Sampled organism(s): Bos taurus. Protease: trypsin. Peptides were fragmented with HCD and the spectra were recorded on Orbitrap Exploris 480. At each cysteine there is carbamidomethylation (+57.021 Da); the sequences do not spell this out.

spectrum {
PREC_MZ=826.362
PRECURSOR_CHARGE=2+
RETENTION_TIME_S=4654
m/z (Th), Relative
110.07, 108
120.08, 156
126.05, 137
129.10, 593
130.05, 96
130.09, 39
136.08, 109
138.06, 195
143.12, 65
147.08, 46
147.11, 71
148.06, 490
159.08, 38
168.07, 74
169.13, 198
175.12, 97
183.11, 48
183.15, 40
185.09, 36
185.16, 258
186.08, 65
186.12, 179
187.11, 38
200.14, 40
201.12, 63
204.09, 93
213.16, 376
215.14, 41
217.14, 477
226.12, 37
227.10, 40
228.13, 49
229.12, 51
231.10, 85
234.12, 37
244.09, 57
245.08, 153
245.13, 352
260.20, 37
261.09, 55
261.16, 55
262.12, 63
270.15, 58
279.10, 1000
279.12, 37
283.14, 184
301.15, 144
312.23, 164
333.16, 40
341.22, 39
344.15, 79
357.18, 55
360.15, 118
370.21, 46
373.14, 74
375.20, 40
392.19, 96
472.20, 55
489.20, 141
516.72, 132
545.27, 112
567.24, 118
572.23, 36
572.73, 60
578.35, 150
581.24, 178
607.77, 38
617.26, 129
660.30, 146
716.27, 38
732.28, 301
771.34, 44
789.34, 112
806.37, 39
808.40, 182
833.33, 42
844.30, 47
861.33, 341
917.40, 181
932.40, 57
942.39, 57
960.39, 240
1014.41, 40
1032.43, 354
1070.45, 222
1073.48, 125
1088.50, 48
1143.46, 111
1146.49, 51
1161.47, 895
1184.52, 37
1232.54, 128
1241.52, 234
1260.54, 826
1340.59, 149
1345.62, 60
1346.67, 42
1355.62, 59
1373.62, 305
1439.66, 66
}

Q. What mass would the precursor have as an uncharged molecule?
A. 1650.709 Da, i.e. (m/z − 1.00728) × 2.

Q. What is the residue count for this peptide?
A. Length: 14 residues.

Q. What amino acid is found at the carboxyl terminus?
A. E, that is, glutamate.

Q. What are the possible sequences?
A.
* DGKPFDEQDEVLME	99%

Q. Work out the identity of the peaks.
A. 120.08: imm. F; 130.05: y1-H2O; 148.06: y1; 185.16: int(VL-CO); 186.12: int(GK); 201.12: int(EV-CO); 213.16: int(VL); 217.14: int(LM-CO); 229.12: int(EV); 244.09: int(QD); 245.08: int(DE); 245.13: int(LM); 261.09: y2-H2O; 279.10: y2; 283.14: b3-H2O; 301.15: b3; 344.15: int(DEV); 360.15: int(PFD); 373.14: int(DEQ); 392.19: y3; 472.20: int(QDEV); 489.20: int(PFDE); 516.72: b9++; 545.27: b5; 572.23: b10-H2O++; 572.73: b10-NH3++; 581.24: b10++; 617.26: int(PFDEQ); 660.30: b6; 732.28: int(PFDEQD); 771.34: b7-H2O; 789.34: b7; 917.40: b8; 1014.41: b9-H2O; 1032.43: b9; 1143.46: b10-H2O; 1161.47: b10; 1232.54: a11; 1260.54: b11; 1345.62: a12; 1355.62: b12-H2O; 1373.62: b12

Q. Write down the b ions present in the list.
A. b3, b5, b6, b7, b8, b9, b10, b11 and b12.

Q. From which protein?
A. Rod cGMP-specific 3',5'-cyclic phosphodiesterase subunit beta (PDE6B, P23439), residues 406 to 419.

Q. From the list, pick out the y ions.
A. y1, y2 and y3.

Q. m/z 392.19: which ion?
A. m/z 392.19 corresponds to y3, i.e. the last 3 residues (LME), charge 1+.